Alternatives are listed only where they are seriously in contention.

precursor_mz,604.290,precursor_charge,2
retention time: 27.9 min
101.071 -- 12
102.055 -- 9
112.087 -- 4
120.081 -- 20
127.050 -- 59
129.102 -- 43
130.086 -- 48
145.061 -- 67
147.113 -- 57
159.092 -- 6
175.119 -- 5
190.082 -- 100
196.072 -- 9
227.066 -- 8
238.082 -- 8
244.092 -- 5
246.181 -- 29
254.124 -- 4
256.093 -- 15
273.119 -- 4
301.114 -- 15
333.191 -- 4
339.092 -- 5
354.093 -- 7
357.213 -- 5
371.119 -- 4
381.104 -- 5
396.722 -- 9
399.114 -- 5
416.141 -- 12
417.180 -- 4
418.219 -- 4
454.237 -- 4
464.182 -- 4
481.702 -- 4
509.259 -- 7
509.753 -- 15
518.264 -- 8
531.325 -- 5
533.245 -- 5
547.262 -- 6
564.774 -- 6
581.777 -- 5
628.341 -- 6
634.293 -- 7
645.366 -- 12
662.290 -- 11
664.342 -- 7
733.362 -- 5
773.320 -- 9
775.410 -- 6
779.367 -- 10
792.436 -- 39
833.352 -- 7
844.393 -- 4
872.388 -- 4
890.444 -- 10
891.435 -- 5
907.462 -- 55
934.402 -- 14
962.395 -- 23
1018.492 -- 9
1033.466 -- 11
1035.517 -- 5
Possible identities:
1. (cam)-DQDFNREVK (prob. 85%)
2. D(cam)QDFNREVK (prob. 5%)
Molecular formula: C50H78N16O19; Protein match: Prothrombin (F2, F7BFJ1); Species: Equus caballus; Observed mass: 1206.565 Da
Ion assignments for the first candidate:
| m/z | ion |
|---|---|
| 145.06 | a1 |
| 147.11 | y1 |
| 907.46 | y7 |
| 130.09 | y1-17 |
| 129.10 | y1-18 |
| 792.44 | y6 |
| 246.18 | y2 |
| 962.40 | b7 |
| 120.08 | immonium F |
| 509.75 | y8-17^2 |
| 301.11 | b2 |
| 934.40 | a7 |
| 645.37 | y5 |
| 101.07 | immonium Q |
| 416.14 | b3 |
| 890.44 | y7-17 |
| 1018.49 | y8-17 |
| 396.72 | y6^2 |
| 102.06 | immonium E |
| 518.26 | y8^2 |
| 833.35 | b6 |
| 509.26 | y8-18^2 |
| 628.34 | y5-17 |
| 547.26 | internal FNRE |
| 775.41 | y6-17 |
| 244.09 | internal QD |
| 399.11 | b3-17 |
| 531.33 | y4 |
| 357.21 | y3-18 |
| 533.25 | internal DFNR |
| 1035.52 | y8 |
| 112.09 | immonium R-17 |
| 273.12 | a2 |
| 417.18 | b6^2 |
| 454.24 | y7^2 |
| 481.70 | b7^2 |
| 418.22 | internal FNR |

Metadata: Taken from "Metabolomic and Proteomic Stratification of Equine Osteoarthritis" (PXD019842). Material from Equus caballus was analysed. Experimental condition: material: synovial fluid; extract: ProteoMiner depleted. Peptides were produced with trypsin as the protease. Measurements were performed with Q Exactive as the instrument.